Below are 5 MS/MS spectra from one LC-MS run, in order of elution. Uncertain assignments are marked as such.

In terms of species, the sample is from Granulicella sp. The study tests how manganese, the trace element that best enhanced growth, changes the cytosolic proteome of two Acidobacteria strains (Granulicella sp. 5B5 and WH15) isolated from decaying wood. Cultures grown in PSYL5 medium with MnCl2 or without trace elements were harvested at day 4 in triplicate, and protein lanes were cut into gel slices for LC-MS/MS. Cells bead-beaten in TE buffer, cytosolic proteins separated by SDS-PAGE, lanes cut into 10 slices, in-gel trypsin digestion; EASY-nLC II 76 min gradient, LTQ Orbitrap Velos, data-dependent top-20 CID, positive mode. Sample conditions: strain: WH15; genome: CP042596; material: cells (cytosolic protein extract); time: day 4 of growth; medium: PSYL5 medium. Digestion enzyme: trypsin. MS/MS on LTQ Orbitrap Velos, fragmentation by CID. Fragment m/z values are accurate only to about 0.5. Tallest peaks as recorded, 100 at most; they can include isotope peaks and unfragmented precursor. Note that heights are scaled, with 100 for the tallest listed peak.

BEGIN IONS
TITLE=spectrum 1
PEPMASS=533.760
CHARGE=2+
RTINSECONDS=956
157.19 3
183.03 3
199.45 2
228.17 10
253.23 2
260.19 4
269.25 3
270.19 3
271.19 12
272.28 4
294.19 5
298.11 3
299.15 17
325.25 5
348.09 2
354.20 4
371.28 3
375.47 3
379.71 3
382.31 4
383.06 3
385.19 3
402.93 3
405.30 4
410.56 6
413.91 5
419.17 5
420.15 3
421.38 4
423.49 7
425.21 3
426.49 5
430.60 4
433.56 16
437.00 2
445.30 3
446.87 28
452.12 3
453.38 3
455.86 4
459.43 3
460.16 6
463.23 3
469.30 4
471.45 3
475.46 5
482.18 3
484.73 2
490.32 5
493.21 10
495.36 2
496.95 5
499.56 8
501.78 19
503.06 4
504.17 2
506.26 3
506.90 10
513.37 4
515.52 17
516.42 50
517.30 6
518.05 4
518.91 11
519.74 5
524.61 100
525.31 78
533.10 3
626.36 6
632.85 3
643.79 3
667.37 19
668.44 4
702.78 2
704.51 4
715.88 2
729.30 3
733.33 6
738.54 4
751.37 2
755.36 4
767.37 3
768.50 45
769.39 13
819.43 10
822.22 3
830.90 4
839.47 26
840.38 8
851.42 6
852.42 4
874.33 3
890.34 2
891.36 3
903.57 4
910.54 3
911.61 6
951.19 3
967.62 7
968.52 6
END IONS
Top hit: VGAATE(me)TEM(ox)K
Certainty: 90%
Observed mass: 1065.505 Da
Peaks accounted for:
157.19	b2
228.17	b3
271.19	a4
294.19	y2
299.15	b4
382.31	b5-H2O
446.87	y8-H2O^2
667.37	y5
668.44	y5 iso1
768.50	y6
769.39	y6 iso1
839.47	y7
840.38	y7 iso1
910.54	y8
967.62	y9

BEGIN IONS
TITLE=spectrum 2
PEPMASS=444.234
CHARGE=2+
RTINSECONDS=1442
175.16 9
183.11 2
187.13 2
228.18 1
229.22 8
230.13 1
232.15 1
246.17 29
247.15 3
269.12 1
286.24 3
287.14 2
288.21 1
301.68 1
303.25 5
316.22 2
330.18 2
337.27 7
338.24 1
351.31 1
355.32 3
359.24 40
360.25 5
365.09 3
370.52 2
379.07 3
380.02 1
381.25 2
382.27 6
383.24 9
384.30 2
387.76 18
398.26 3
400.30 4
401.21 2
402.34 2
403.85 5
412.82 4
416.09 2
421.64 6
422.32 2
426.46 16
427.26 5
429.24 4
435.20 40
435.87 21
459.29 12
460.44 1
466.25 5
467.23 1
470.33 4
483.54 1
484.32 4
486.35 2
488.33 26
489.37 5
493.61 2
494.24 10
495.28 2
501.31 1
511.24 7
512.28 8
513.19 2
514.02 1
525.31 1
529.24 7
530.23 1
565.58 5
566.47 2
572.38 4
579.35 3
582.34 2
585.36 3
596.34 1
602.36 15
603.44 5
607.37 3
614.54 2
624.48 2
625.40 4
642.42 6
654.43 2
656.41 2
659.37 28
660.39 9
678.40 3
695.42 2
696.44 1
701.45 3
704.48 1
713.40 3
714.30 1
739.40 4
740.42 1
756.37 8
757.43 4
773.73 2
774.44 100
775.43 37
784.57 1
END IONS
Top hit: LN(deam)GNEIAR
Certainty: 99%
Observed mass: 886.453 Da
Peaks accounted for:
175.16	y1
246.17	y2
286.24	b3
359.24	y3
360.25	y3 iso1
382.27	b4-H2O
383.24	b4-NH3
384.30	b4-NH3 iso1
387.76	y7^2
400.30	b4
435.20	precursor-H2O^2
470.33	y4-H2O
488.33	y4
489.37	y4 iso1
511.24	b5-H2O
512.28	b5-NH3
513.19	b5-NH3 iso1
529.24	b5
530.23	b5 iso1
585.36	y5-NH3
602.36	y5
603.44	y5 iso1
625.40	b6-NH3
659.37	y6
660.39	y6 iso1
695.42	b7-H2O
713.40	b7
714.30	b7 iso1
756.37	y7-H2O
774.44	y7
775.43	y7 iso1

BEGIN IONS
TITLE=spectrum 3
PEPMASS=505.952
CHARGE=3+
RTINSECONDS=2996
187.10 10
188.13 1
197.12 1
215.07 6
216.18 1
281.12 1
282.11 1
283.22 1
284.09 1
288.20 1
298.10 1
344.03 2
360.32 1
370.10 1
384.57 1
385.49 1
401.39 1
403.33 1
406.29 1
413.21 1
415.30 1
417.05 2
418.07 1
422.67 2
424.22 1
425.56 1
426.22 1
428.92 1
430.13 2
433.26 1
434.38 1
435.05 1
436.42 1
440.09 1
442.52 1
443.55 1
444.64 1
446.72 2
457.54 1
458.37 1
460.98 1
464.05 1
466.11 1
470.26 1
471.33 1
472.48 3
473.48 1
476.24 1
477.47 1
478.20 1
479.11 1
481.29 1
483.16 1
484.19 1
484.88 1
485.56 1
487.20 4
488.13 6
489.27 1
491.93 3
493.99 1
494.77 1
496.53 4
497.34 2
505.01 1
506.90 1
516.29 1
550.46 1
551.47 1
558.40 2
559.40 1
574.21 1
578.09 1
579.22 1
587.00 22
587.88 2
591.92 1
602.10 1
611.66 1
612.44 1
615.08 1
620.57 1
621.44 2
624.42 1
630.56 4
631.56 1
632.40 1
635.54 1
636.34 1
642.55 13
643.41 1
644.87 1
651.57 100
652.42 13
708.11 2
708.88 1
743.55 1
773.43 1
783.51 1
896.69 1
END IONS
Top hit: no reliable match
Observed mass: 1514.834 Da

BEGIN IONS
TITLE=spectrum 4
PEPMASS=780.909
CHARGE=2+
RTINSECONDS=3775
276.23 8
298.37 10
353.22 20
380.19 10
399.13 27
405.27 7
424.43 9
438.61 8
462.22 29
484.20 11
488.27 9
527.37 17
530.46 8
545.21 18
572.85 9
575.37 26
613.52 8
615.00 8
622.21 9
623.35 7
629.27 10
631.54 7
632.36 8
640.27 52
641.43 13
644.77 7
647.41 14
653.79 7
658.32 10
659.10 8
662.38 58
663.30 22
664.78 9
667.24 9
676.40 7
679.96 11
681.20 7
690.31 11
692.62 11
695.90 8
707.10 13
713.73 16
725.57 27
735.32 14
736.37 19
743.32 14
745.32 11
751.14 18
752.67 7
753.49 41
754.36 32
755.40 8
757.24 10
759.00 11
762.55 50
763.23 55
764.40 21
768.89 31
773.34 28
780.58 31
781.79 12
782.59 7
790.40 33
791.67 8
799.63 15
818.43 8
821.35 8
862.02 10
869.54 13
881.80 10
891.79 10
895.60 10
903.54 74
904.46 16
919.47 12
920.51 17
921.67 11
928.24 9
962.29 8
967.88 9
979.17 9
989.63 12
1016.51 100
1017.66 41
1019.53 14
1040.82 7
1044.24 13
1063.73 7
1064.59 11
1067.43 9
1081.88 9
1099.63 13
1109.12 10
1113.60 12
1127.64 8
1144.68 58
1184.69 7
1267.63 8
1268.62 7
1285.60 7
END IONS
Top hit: unknown
Observed mass: 1559.803 Da

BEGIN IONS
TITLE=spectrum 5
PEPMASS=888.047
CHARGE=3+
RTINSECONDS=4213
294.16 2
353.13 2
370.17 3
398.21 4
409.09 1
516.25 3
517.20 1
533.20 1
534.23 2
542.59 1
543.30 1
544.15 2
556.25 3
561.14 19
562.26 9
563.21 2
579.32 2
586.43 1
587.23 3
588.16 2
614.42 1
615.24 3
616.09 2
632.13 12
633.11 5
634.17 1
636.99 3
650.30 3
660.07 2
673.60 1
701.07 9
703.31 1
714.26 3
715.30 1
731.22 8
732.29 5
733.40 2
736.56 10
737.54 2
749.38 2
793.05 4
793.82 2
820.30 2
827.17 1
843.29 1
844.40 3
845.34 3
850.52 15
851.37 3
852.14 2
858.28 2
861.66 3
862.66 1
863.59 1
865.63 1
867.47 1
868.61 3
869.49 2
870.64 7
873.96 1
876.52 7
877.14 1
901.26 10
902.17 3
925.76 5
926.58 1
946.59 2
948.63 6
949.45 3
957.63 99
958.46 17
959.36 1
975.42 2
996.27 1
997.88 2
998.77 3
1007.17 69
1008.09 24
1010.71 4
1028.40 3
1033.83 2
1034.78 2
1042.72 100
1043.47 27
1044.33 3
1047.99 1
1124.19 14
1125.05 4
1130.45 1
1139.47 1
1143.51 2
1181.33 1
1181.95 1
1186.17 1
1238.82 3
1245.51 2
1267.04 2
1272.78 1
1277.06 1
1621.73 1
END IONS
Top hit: none found
Observed mass: 2661.119 Da